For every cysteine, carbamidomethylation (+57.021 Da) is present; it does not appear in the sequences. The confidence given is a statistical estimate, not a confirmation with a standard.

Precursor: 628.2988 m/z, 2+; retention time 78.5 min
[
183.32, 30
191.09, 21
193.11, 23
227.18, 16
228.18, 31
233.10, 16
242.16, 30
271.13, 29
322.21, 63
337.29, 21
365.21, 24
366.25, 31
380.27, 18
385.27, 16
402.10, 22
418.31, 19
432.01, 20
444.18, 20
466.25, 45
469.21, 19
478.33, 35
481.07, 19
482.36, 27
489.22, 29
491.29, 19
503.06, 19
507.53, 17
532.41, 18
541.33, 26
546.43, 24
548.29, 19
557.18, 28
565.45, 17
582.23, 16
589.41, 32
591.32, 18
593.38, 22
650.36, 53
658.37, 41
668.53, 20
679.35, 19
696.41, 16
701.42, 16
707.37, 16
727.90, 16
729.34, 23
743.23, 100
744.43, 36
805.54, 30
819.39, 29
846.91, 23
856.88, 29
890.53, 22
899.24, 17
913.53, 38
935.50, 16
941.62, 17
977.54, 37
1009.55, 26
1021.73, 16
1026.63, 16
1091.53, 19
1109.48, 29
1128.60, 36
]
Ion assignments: b5 = 650.36, y8 = 977.54, y4 = 478.33, b3 = 366.25, b9 = 1109.48, y3 = 365.21, y7 = 890.53, b9-H2O = 1091.53
First choice: YDSFHQLSMK
Posterior probability: 99%
Mods: none | Molecular formula: C56H82N14O17S | Calculated monoisotopic mass: 1254.5703 Da | Precursor error: +10.1 ppm | Order not fixed by the main ion series: Y1-D2, F4-H5, S8-M9

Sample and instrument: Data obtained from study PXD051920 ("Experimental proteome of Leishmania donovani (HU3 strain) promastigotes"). Species sampled: Leishmania donovani. Sample conditions: strain: HU3; material: promastigote cells; time: mid-logarithmic growth phase; medium: RPMI with 10% fetal bovine serum and hemin. The enzyme used for digestion was trypsin. The spectra were recorded on LTQ Orbitrap Velos. Fragments were measured at unit resolution, so match them within 0.5 m/z.